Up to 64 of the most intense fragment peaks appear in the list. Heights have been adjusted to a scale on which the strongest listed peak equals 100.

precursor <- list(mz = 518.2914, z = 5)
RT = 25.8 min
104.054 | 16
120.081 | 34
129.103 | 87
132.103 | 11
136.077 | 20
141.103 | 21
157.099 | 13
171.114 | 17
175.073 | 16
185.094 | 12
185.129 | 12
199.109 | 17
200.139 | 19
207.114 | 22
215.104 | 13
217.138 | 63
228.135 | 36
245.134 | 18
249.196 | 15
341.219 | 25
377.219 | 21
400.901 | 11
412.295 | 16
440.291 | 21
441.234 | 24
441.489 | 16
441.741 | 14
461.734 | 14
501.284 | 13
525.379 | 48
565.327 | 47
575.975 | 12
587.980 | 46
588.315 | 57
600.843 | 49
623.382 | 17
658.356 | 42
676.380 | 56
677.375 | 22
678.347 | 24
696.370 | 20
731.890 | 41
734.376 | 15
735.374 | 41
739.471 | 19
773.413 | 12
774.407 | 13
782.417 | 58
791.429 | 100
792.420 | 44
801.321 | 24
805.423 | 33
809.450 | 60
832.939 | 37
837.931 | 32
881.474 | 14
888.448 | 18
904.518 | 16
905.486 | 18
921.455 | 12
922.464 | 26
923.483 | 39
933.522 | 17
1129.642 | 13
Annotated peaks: 120.081 F immonium | 129.103 y1-H2O+ | 377.219 y9+++ | 400.901 y10+++ | 412.295 KAIV internal | 525.379 b5+ | 565.327 y9++ | 587.980 y15+++ | 588.315 y15+++ isotope | 600.843 y10++ | 658.356 y11++ | 676.380 y5+ | 731.890 y12++ | 739.471 b7+ | 773.413 y13-H2O++ | 782.417 y13++ | 805.423 y6+ | 832.939 y14++ | 881.474 y15++ | 933.522 y7+ | 1129.642 y9+
Best candidate: IKAIVVDSPTTFDAPVKEPERFK
ID confidence: 0.98
Also possible: n/a
Modifications: none
Precursor error: +5.7 ppm
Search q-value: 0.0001
Measured neutral mass: 2586.421 Da

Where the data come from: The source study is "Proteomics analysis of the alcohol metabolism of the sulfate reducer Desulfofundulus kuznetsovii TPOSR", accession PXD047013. Biological source: Desulfofundulus sp. TPOSR. Sample details: strain: TPOSR (DSM 110707); genome: GCF_011393055.1; material: cells; treatment: lactate (20 mM) as electron donor; time: mid-exponential phase. The protease used was trypsin. Acquisition: HCD on Orbitrap Exploris 480.